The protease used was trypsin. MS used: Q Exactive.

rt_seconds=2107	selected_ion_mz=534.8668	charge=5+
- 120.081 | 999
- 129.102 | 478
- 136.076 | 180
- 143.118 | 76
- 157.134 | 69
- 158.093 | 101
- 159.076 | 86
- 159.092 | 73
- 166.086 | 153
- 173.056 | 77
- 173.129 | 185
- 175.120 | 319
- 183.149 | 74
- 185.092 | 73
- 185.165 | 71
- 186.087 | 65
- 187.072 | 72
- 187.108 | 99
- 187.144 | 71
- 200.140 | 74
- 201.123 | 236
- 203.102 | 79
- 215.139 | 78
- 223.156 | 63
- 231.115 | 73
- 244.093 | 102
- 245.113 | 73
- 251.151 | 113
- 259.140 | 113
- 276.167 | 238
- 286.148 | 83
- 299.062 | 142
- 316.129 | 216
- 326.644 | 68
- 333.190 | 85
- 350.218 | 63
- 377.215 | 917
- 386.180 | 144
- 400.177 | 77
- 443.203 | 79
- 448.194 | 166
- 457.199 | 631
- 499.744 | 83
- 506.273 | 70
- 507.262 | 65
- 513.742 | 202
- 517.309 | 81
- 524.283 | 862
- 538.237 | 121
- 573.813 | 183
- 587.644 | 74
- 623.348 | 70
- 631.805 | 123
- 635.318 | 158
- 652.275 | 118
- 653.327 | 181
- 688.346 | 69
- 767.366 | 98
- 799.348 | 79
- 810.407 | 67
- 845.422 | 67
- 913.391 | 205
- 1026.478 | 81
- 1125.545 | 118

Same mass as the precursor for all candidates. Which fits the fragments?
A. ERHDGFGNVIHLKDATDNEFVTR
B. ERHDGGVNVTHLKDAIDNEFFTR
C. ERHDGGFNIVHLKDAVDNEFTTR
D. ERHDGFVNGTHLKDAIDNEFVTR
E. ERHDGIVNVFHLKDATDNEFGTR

Answer: C

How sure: secure
Assignments: 120.081: immonium F; 158.093: y1-NH3; 159.076: int(DA-CO); 173.056: int(DG); 175.120: y1; 187.072: int(DA); 203.102: b3-H2O++; 223.156: int(HL-CO); 244.093: int(NE); 251.151: int(HL); 259.140: y2-NH3; 276.167: y2; 286.148: b2; 326.644: b6++; 350.218: int(IVH); 377.215: y3; 400.177: b7++; 448.194: b8-H2O++; 457.199: b8++; 506.273: y4-H2O; 507.262: y4-NH3; 513.742: b9++; 524.283: y4; 538.237: b4; 631.805: b11++; 635.318: b17+++; 652.275: b6; 653.327: y5; 688.346: b12++; 767.366: y6; 799.348: b7; 845.422: b15++; 913.391: b8; 1026.478: b9; 1125.545: b10